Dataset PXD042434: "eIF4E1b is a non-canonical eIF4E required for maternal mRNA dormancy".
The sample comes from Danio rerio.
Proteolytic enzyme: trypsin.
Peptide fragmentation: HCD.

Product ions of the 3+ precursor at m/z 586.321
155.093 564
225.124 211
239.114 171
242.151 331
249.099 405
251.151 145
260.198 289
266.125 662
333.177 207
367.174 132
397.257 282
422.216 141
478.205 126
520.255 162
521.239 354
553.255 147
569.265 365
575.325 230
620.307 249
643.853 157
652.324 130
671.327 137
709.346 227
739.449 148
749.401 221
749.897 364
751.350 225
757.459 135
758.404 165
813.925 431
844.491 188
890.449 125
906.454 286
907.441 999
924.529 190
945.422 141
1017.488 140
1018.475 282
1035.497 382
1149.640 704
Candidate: LQQTHPQNATQIHLK
Estimated confidence: 0.99
Matched intensity: 35%; Species: Danio rerio; Measured neutral mass: 1755.941 Da; Order not fixed by the main ion series: L1-Q2, Q3-T4, P6-Q7, N8-A9, T10-I12, L14-K15
Peak assignments: 260.20: y2 +LK, 397.26: y3 +H, 739.45: y6 +TQI, 924.53: y8 +NA, 1149.64: y10 +PQ, 575.33: y10++, 643.85: y11++ +H, 758.40: y13++ +QT, 242.15: b2 +LQ, 749.40: y13-H2O++, 749.90: y13-NH3++, 813.93: y14-NH3++, 225.12: b2-NH3, 367.17: internal QTH